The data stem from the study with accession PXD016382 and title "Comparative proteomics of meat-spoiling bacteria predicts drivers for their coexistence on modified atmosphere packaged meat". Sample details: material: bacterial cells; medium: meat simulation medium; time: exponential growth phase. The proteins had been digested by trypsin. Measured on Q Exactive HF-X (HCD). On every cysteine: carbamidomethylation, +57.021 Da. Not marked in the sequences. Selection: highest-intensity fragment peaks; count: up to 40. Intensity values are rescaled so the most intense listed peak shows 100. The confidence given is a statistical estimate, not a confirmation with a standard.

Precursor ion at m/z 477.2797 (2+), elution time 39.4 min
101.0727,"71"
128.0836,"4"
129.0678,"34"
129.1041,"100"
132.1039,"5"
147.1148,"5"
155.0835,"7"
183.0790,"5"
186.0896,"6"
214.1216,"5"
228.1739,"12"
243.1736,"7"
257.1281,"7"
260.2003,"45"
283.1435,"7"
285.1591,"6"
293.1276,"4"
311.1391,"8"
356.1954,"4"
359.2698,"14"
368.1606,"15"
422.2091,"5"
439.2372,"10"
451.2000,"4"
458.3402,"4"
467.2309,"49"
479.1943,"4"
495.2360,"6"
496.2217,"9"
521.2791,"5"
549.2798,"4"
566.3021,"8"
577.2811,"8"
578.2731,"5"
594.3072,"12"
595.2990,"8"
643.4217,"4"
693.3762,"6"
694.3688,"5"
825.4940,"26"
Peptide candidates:
#1 GAQ(-17.03)AANVVKL 40%
#2 GAQAAN(-17.03)VVKL 15%
Same sequence; the site is what is uncertain.
Peak identities, assuming the first:
132.10 y(1)
260.20 y(2)
359.27 y(3)
458.34 y(4)
643.42 y(6)
825.49 y(8)
129.07 b(2)
311.14 b(4)
496.22 b(6)
243.17 y(2)-NH3
293.13 b(4)-H2O
479.19 b(6)-NH3
577.28 b(7)-H2O
101.07 a(2)
283.14 a(4)
155.08 internal AQ(-17.03)-CO
183.08 internal AQ(-17.03)
186.09 internal AN
214.12 internal NV
228.17 internal VK
257.13 internal AAN
285.16 internal ANV
356.20 internal AANV
368.16 internal Q(-17.03)AAN